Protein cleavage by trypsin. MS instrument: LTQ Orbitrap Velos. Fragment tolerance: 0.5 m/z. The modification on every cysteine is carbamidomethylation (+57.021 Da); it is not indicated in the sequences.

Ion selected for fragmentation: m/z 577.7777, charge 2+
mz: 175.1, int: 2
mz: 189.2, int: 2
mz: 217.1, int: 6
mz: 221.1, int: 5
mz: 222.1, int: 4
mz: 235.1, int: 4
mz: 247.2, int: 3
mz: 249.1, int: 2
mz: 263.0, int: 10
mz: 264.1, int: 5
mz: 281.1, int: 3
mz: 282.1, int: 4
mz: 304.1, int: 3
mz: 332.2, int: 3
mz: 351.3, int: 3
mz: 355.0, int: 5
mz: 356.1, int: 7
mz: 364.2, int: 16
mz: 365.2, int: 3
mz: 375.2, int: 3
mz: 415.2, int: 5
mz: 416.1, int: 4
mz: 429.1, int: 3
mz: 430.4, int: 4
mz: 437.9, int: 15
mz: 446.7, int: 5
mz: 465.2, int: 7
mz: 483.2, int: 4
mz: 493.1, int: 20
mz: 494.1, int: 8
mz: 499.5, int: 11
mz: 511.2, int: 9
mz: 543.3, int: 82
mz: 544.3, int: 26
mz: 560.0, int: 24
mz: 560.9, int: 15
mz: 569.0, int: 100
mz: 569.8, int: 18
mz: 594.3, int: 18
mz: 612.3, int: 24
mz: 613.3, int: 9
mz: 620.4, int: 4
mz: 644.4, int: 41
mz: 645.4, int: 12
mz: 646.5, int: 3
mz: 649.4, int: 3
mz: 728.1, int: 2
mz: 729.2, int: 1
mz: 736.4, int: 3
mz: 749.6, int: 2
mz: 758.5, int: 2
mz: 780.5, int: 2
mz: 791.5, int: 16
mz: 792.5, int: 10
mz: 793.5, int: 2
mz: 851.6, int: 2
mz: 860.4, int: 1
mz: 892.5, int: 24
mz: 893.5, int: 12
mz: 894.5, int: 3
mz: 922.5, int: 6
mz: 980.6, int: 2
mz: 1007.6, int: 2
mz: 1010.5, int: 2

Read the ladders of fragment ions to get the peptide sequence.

Neutral precursor mass: 1153.541 Da, from m/z 577.7777 at charge 2+.

Here is the y series, read from the C-terminus and starting from water plus a proton (19.018):
y1 175.1: +156.1 = R
y2 304.1: +129.0 = E
y3 375.2: +71.1 = A
y5 543.3: +168.1 = a gap consistent with A + P
y6 644.4: +101.1 = T
y7 791.5: +147.1 = F
y8 892.5: +101.0 = T
Delta mass, final y ion to intact peptide (MH+): 262.0 = a gap consistent with D + F, or D + M(+15.99), or M + M, or V + Y

From a start of one proton (1.007), the b ions read from the N-terminal end:
b2 263.0: +262.0 = a gap consistent with D + F, or D + M(+15.99), or M + M, or V + Y
b3 364.2: +101.2 = T
b4 511.2: +147.0 = F
b5 612.3: +101.1 = T

Combined: (262.0 Da)TFT(168.1 Da)AER. These steps give only the mass of each gap.

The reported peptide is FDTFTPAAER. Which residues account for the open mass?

262.0 = FD (calculated 262.095)
168.1 = PA (calculated 168.090)
Total: 1153.540 Da calculated, 1153.541 Da from the precursor.

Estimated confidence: 99%
Fragment assignments: 569.0 [precursor-H2O²⁺]; 543.3 [y5]; 644.4 [y6]; 544.3 [y5 M+1]; 892.5 [y8]; 612.3 [b5]; 493.1 [b4-H2O]; 594.3 [b5-H2O]; 791.5 [y7]; 364.2 [b3]; 437.9 [y8-H2O²⁺]; 893.5 [y8 M+1]; 645.4 [y6 M+1]; 263.0 [b2]; 792.5 [y7 M+1]; 613.3 [b5 M+1]; 511.2 [b4]; 494.1 [b4-H2O M+1]; 483.2 [a4]; 235.1 [a2]; 375.2 [y3]; 429.1 [y4-NH3]; 365.2 [b3 M+1]; 304.1 [y2]; 175.1 [y1]